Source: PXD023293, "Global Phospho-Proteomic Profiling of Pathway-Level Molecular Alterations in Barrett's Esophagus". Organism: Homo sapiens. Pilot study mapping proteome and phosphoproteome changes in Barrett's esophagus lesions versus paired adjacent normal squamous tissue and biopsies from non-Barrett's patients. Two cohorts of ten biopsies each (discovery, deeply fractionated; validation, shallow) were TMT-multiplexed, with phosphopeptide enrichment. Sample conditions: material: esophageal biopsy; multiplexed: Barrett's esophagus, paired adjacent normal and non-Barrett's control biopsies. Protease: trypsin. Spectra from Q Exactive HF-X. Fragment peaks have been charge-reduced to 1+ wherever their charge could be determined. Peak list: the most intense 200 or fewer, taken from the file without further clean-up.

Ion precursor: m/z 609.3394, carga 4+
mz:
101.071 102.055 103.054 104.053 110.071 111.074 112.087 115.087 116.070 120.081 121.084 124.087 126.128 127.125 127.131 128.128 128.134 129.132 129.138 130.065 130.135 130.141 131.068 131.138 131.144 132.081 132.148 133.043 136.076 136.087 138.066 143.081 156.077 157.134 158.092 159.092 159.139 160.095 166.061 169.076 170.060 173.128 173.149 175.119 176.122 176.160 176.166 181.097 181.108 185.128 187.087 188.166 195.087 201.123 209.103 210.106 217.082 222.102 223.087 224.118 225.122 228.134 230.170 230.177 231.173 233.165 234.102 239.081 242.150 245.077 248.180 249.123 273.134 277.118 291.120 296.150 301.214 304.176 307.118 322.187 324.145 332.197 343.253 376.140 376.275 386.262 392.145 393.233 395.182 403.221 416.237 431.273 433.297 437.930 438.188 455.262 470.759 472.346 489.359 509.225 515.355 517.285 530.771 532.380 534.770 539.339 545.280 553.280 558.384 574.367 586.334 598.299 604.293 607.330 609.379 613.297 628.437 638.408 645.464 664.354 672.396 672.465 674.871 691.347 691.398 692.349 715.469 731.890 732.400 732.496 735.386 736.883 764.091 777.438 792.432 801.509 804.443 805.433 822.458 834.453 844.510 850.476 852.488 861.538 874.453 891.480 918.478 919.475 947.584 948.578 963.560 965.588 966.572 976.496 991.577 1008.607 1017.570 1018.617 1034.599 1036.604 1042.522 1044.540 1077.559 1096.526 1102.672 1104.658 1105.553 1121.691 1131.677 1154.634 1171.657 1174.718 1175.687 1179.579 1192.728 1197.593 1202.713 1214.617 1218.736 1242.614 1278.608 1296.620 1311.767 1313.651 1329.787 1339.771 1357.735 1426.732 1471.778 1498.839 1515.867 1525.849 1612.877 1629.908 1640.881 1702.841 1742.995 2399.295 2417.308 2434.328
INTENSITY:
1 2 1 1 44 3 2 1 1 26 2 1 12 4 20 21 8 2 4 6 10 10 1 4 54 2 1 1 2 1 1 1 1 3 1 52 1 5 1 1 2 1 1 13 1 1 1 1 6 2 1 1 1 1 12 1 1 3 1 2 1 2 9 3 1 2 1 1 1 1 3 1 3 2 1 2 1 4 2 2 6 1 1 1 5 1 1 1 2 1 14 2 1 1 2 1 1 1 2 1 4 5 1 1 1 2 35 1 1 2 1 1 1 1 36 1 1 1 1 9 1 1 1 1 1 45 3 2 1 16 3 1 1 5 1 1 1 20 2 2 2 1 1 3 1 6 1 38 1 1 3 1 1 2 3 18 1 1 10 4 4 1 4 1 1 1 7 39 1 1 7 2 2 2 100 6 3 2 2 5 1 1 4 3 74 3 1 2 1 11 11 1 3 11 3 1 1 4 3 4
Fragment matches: 102.055 (Imm-E), 110.071 (Imm-H), 111.074 (Imm-H isotope), 112.087 (Imm-R-NH3), 120.081 (Imm-F), 121.084 (Imm-F isotope), 126.128 (reporter), 127.125 (reporter), 127.131 (reporter), 128.128 (reporter), 128.134 (reporter), 129.132 (reporter), 129.138 (reporter), 130.135 (reporter), 130.141 (reporter), 131.138 (reporter), 131.144 (reporter), 132.148 (reporter isotope), 157.134 (int. AL-CO), 158.092 (y1-NH3), 159.092 (Imm-W), 160.095 (Imm-W isotope), 173.128 (int. SI-CO), 175.119 (y1), 176.122 (y1 isotope), 181.108 (int. HA-CO), 185.128 (int. AL), 201.123 (int. SI), 209.103 (int. HA), 210.106 (int. HA isotope), 217.082 (int. ES), 228.134 (int. LN), 230.170 (intact tag), 231.173 (intact tag isotope), 245.077 (int. DE), 249.123 (int. EF-CO), 277.118 (int. EF), 296.150 (int. WH-CO), 322.187 (int. HAL), 324.145 (int. WH), 332.197 (int. ALF), 392.145 (int. DEF), 395.182 (int. WHA), 416.237 (b2), 431.273 (y5++), 438.188 (int. NWH), 509.225 (int. NWHA), 515.355 (y2-NH3), 517.285 (a3), 532.380 (y2), 545.280 (b3), 558.384 (int. SIK(tmt)), 613.297 (b8-NH3++), 628.437 (y3-NH3), 645.464 (y3), 664.354 (a4), 692.349 (b4), 715.469 (y4-NH3), 732.496 (y4), 777.438 (a5), 805.433 (b5), 844.510 (y5-NH3), 861.538 (y5), 891.480 (a6), 919.475 (b6), 991.577 (y6-NH3), 1008.607 (y6), 1077.559 (a7), 1104.658 (y7-NH3), 1105.553 (b7), 1121.691 (y7), 1174.718 (y8-H2O), 1192.728 (y8), 1214.617 (a8), 1242.614 (b8), 1296.620 (b9-NH3), 1311.767 (y9-H2O), 1313.651 (b9), 1329.787 (y9), 1426.732 (b10), 1498.839 (y10-NH3), 1515.867 (y10), 1612.877 (y11-NH3), 1629.908 (y11), 1702.841 (b12), 1742.995 (y12), 2434.328 (p)
Likeliest peptide: (tmt)-ADEFLNWHALFESIK(tmt)R (0.99)
Error: +3.1 ppm
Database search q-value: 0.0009
Protein: Keratinocyte differentiation-associated protein (KRTDAP, P60985)